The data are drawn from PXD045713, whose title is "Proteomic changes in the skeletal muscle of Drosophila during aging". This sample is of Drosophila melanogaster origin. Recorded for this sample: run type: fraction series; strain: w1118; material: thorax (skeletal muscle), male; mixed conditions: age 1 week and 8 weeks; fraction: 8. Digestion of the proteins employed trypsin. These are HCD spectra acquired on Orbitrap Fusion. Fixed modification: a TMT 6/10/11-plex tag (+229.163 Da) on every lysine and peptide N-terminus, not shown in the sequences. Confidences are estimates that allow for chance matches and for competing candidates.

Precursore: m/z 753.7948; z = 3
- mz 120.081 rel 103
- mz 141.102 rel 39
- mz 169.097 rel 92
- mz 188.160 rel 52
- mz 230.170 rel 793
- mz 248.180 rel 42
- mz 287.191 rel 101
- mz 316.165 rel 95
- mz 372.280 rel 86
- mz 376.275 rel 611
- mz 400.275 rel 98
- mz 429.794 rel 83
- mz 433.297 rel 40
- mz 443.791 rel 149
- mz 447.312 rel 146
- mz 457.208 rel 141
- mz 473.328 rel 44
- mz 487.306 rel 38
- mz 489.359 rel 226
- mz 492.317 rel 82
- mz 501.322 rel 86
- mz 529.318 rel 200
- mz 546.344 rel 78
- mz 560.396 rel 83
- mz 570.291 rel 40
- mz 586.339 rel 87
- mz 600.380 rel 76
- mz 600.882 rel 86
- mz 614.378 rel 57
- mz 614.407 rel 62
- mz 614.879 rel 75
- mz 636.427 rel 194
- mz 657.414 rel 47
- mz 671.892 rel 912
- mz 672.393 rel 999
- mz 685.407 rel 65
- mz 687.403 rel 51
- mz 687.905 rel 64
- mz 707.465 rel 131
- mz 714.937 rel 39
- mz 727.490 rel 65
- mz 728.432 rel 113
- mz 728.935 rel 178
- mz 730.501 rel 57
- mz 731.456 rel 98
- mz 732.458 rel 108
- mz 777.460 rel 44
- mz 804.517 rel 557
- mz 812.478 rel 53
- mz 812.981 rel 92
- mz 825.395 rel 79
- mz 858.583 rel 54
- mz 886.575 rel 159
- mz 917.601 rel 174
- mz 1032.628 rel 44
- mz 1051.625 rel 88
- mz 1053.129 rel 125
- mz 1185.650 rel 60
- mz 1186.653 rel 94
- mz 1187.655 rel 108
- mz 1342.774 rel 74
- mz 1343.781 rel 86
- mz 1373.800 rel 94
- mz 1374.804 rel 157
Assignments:
376.275: y1
489.359: y2
636.427: y3
707.465: y4
804.517: y5
917.601: y6
1032.628: y7
1373.800: y10
687.403: y10^2
287.191: b1
400.275: b2
529.318: b3
886.575: b4
443.791: b4^2
492.317: b5^2
614.378: b7^2
1342.774: b8
671.892: b8^2
728.432: b9^2
812.478: b11^2
372.280: a2
501.322: a3
858.583: a4
141.102: int. PA-CO
169.097: int. PA
316.165: int. PAF
457.208: int. PPFD
487.306: int. EK
570.291: int. PPFDL
120.081: imm(F)
230.170: cleaved tag
614.879: b7^2+i
672.393: b8^2+i
687.905: y10^2+i
728.935: b9^2+i
812.981: b11^2+i
1343.781: b8+i
1374.804: y10+i
Best candidate: GIEKPPFDLPAFIK [confident]
Modifications: only the fixed ones; Formula: C101[13C]12H178N19[15N]3O25; Cleavages seen: 12 of 13; Protein match: LD45152p (Sf3b2, Q9VQK7); Order not shown by the fragments: P6-F7
Probable co-eluting peptide: LASIISAEGDAEAAGLLAK, 3+, precursor 753.44. Ions: y2 447.312, y3 560.396, b4 614.407, b5 727.490, y5 730.501, b10 1186.653